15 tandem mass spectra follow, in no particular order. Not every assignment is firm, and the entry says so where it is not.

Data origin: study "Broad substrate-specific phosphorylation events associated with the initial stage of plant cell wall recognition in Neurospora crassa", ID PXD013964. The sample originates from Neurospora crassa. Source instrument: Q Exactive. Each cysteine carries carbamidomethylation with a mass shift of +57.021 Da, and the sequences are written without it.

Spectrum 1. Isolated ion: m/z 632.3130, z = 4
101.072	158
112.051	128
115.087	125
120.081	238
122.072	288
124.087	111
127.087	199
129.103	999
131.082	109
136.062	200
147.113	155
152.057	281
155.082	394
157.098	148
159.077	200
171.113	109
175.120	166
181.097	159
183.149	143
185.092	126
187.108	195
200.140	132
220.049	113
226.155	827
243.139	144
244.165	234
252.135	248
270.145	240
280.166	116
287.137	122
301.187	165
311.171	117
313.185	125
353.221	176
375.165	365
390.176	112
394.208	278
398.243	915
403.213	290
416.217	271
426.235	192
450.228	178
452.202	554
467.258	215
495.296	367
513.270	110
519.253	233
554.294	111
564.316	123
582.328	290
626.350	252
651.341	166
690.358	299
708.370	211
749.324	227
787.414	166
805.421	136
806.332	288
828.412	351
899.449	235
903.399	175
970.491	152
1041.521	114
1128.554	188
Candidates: no reliable match
Precursor neutral mass: 2525.223 Da

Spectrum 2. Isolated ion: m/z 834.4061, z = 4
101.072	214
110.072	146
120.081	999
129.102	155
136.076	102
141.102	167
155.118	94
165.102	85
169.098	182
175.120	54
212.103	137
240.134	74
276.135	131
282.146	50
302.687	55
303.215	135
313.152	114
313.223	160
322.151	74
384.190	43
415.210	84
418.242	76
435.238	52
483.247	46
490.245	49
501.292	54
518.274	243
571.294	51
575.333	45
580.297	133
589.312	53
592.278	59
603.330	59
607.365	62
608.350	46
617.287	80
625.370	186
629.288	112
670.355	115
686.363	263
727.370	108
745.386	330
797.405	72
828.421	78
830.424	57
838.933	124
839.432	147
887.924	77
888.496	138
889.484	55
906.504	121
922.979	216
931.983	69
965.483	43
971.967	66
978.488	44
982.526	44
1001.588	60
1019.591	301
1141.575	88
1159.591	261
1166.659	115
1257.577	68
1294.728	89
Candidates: no confident match
Precursor neutral mass: 3333.595 Da

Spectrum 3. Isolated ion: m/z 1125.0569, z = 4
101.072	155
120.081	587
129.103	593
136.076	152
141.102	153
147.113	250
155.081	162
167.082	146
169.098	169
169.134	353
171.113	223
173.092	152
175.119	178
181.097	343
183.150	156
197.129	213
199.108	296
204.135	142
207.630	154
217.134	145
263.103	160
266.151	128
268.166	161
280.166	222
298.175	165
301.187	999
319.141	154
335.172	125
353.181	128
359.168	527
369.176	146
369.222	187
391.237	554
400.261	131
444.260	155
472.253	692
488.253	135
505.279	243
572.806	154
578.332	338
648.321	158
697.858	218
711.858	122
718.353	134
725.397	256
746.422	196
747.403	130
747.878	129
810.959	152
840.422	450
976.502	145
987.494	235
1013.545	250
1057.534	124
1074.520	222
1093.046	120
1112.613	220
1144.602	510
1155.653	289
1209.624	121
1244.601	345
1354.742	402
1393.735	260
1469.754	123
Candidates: no peptide assigned
Precursor neutral mass: 4496.198 Da

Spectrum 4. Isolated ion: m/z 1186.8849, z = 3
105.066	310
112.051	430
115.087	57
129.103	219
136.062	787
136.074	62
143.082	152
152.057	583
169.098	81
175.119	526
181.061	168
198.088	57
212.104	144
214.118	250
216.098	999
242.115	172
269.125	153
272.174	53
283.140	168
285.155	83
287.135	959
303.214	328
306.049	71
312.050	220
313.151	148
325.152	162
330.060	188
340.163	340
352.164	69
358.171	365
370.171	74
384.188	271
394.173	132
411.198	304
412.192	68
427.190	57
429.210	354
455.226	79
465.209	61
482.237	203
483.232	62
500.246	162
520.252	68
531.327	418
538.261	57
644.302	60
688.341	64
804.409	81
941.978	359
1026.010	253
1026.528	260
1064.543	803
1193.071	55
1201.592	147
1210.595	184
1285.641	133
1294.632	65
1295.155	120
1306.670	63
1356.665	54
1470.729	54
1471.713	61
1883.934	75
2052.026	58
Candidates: unassigned
Precursor neutral mass: 3557.633 Da

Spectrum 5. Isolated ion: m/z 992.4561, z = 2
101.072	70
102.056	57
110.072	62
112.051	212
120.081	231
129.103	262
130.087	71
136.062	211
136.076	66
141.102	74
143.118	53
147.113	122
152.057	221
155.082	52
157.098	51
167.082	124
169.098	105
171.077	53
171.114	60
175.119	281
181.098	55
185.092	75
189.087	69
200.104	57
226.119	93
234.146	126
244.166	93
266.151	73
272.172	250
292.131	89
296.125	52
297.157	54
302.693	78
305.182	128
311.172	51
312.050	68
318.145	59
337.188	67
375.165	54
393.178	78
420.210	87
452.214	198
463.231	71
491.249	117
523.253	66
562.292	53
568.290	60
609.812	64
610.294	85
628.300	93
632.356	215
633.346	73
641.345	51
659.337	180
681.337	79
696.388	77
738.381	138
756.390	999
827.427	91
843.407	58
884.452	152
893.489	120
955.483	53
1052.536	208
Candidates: {"TSFGLGSTT[+79.9663]PAGAPPAADASK": "likely, 75%", "TSFGLGS[+79.9663]TTPAGAPPAADASK": "unlikely, 15%", "TSFGLGST[+79.9663]TPAGAPPAADASK": "unlikely, 10%"}
Precursor neutral mass: 1982.898 Da
Interpreted peaks under the best match:
* 147.113 = y1
* 234.146 = y2
* 305.182 = y3
* 420.210 = y4
* 491.249 = y5
* 659.337 = y7
* 756.390 = y8
* 827.427 = y9
* 884.452 = y10
* 955.483 = y11
* 1052.536 = y12
* 189.087 = b2
* 393.178 = b4
* 129.103 = y1-H2O
* 130.087 = y1-NH3
* 738.381 = y8-H2O
* 568.290 = y13-H3PO4++
* 171.077 = b2-H2O
* 318.145 = b3-H2O
* 375.165 = b4-H2O
* 141.102 = internal-PA-CO
* 143.118 = internal-GL-CO
* 169.098 = internal-PA
* 171.114 = internal-GL
* 200.104 = internal-AGA
* 226.119 = internal-PAG
* 266.151 = internal-APP
* 292.131 = internal-SFG
* 297.157 = internal-PAGA
* 337.188 = internal-APPA
* 452.214 = internal-PPAAD
* 523.253 = internal-PPAADA
* 120.081 = immonium F

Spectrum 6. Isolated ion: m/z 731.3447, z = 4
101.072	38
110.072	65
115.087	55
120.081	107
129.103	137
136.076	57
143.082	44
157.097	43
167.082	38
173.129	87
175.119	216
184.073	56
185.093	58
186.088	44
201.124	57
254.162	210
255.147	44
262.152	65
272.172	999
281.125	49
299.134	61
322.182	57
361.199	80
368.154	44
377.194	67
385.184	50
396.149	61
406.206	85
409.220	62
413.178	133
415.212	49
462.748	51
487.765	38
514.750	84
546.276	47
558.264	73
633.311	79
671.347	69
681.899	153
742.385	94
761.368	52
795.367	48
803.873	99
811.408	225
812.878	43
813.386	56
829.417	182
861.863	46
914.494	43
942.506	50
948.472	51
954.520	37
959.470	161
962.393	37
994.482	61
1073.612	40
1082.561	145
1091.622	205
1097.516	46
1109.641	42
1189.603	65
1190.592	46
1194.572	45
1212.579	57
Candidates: not identified
Precursor neutral mass: 2921.350 Da

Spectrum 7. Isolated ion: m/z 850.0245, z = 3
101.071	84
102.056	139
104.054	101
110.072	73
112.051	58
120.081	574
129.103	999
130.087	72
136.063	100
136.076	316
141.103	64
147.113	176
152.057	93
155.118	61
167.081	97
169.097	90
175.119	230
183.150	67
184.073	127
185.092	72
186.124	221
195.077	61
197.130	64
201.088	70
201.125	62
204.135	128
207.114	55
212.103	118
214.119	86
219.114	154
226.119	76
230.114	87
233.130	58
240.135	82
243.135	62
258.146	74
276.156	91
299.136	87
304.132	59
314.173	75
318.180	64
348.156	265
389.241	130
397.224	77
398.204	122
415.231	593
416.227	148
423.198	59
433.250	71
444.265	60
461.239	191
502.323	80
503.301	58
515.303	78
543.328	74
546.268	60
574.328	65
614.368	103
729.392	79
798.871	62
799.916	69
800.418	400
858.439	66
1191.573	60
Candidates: no confident match
Precursor neutral mass: 2547.052 Da

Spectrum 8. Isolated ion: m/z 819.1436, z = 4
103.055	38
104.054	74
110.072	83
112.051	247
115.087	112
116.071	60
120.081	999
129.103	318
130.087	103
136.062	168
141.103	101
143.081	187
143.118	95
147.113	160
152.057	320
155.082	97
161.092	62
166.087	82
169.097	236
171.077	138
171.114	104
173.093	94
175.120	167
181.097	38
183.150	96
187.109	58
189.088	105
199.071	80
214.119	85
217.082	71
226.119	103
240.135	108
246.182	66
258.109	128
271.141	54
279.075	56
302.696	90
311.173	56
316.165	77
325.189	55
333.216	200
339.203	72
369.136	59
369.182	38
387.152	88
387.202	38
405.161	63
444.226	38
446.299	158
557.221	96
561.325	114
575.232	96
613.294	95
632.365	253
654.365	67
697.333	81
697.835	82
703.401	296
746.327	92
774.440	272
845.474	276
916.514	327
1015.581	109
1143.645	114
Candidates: no confident match
Precursor neutral mass: 3272.545 Da

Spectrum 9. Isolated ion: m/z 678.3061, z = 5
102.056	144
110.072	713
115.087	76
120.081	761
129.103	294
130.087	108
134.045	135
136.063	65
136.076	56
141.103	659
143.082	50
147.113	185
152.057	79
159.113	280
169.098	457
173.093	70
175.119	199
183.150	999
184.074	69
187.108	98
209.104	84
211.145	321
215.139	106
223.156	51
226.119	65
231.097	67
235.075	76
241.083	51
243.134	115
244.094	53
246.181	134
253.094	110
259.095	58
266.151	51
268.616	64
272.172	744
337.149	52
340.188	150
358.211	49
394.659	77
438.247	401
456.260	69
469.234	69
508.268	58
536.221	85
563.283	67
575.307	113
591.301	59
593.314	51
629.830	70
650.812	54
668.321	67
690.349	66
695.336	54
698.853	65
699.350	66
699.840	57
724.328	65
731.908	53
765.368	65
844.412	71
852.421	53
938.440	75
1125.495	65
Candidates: no reliable match
Precursor neutral mass: 3386.494 Da

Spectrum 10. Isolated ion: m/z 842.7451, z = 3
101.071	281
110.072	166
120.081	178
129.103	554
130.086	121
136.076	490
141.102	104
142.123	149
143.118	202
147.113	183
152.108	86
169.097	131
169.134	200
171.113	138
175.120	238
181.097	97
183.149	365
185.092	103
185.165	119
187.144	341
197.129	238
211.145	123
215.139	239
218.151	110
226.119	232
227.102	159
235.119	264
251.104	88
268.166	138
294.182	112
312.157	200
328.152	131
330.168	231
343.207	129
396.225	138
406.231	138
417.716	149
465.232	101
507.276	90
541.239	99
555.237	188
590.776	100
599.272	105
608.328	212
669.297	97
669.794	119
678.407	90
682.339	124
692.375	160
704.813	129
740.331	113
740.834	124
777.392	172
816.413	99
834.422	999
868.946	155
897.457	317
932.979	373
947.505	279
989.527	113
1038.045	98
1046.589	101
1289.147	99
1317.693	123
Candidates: unknown
Precursor neutral mass: 2525.213 Da

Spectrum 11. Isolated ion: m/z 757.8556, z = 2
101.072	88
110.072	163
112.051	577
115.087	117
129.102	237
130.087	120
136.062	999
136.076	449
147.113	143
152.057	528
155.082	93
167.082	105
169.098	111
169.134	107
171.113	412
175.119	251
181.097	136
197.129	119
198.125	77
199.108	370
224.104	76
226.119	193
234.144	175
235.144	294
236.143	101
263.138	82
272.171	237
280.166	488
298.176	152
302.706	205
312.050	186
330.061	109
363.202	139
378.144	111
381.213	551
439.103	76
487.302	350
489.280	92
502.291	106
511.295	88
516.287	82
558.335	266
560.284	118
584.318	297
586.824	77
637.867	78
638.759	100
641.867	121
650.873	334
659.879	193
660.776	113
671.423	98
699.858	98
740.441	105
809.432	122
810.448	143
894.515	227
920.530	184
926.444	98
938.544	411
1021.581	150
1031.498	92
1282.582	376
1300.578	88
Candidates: {"TPVT[+79.9663]PTS[+79.9663]IAPSRK": "probable, 85%", "TPVT[+79.9663]PT[+79.9663]SIAPSRK": "unlikely, 10%"}
Elemental formula: C59H105N17O25P2
Precursor neutral mass: 1513.697 Da
Interpreted peaks under the best match:
* 147.113 = y1
* 487.302 = y4
* 558.335 = y5
* 671.423 = y6
* 199.108 = b2
* 298.176 = b3
* 129.102 = y1-H2O
* 130.087 = y1-NH3
* 740.441 = y7-H3PO4
* 938.544 = y9-H3PO4
* 560.284 = y10-H3PO4++
* 181.097 = b2-H2O
* 280.166 = b3-H2O
* 381.213 = b4-H3PO4
* 171.113 = a2
* 378.144 = internal-PVT[+79.9663]

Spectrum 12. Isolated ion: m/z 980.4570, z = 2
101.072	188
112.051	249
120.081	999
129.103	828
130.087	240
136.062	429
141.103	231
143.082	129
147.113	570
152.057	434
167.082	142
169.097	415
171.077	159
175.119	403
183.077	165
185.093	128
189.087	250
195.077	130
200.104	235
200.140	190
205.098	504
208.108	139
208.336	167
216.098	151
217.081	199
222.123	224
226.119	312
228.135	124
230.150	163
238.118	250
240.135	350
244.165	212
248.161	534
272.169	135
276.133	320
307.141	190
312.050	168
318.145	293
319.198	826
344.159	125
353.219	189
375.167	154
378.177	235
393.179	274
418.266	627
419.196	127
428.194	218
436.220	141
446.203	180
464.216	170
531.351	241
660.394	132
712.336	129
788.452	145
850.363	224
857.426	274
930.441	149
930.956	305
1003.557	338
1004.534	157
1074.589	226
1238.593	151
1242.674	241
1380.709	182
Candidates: {"STFGASS[+79.9663]PAASQQEIVATK": "likely, 75%", "STFGAS[+79.9663]SPAASQQEIVATK": "unlikely, 25%"}
Precursor neutral mass: 1958.899 Da
Interpreted peaks under the best match:
* 147.113 = y1
* 248.161 = y2
* 319.198 = y3
* 418.266 = y4
* 531.351 = y5
* 660.394 = y6
* 788.452 = y7
* 1074.589 = y10
* 1242.674 = y12
* 189.087 = b2
* 393.179 = b4
* 464.216 = b5
* 129.103 = y1-H2O
* 130.087 = y1-NH3
* 230.150 = y2-H2O
* 171.077 = b2-H2O
* 318.145 = b3-H2O
* 375.167 = b4-H2O
* 446.203 = b5-H2O
* 436.220 = a5
* 216.098 = internal-GAS
* 240.135 = internal-PAA
* 276.133 = internal-FGA
* 344.159 = internal-SQQ
* 101.072 = immonium Q
* 120.081 = immonium F

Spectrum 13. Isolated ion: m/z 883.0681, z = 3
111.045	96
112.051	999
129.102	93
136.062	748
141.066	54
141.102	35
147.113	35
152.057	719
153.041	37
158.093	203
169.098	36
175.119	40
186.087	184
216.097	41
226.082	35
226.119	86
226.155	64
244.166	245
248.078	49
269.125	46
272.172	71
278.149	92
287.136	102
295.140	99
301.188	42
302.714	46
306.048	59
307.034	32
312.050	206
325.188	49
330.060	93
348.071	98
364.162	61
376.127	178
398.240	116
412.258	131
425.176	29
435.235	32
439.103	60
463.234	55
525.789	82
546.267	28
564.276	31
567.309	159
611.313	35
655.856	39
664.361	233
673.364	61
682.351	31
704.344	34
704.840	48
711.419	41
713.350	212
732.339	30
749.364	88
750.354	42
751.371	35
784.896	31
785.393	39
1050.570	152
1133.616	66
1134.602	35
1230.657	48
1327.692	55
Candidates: no peptide assigned
Precursor neutral mass: 2646.182 Da

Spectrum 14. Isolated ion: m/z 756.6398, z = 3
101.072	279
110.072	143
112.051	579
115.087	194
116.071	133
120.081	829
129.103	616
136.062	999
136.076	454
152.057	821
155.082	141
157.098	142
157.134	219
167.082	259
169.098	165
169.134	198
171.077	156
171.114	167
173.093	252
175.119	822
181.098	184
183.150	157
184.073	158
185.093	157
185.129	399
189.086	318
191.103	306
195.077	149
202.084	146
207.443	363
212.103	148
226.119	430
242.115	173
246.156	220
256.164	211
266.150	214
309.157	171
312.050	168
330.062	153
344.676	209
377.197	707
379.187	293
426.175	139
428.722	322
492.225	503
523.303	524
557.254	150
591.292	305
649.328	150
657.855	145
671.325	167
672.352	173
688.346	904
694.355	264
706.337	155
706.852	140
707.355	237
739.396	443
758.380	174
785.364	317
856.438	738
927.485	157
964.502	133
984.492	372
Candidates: no peptide assigned
Precursor neutral mass: 2266.898 Da

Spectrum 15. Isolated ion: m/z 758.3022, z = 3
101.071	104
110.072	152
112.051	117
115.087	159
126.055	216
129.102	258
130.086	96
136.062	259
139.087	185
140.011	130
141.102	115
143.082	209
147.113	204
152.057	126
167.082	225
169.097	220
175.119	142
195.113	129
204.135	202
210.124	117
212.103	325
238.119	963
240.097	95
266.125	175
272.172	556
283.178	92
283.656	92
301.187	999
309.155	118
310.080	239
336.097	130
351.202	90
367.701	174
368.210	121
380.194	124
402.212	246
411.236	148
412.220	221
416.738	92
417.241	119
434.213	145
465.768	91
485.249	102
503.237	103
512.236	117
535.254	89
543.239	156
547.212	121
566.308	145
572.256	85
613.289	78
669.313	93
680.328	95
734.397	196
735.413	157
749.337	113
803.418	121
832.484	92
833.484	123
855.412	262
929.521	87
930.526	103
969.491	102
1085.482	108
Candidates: {"AAS[+79.9663]PALSDVDT[+79.9663]PSS[+79.9663]PAHQPGK": "likely, 80%", "AAS[+79.9663]PALS[+79.9663]DVDTPSS[+79.9663]PAHQPGK": "unlikely, 10%"}
Precursor neutral mass: 2271.885 Da
Interpreted peaks under the best match:
* 147.113 = y1
* 204.135 = y2
* 301.187 = y3
* 566.308 = y5
* 283.656 = y5++
* 734.397 = y7
* 367.701 = y7++
* 1085.482 = y10
* 543.239 = y10++
* 143.082 = b2
* 310.080 = b3
* 129.102 = y1-H2O
* 130.086 = y1-NH3
* 283.178 = y3-H2O
* 411.236 = y4-H2O
* 412.220 = y4-NH3
* 803.418 = y8-H3PO4
* 402.212 = y8-H3PO4++
* 212.103 = b3-H3PO4
* 309.155 = b4-H3PO4
* 380.194 = b5-H3PO4
* 115.087 = a2
* 336.097 = internal-AS[+79.9663]P
* 434.213 = internal-PAHQ
* 101.071 = immonium Q
* 110.072 = immonium H
* 735.413 = y7 iso1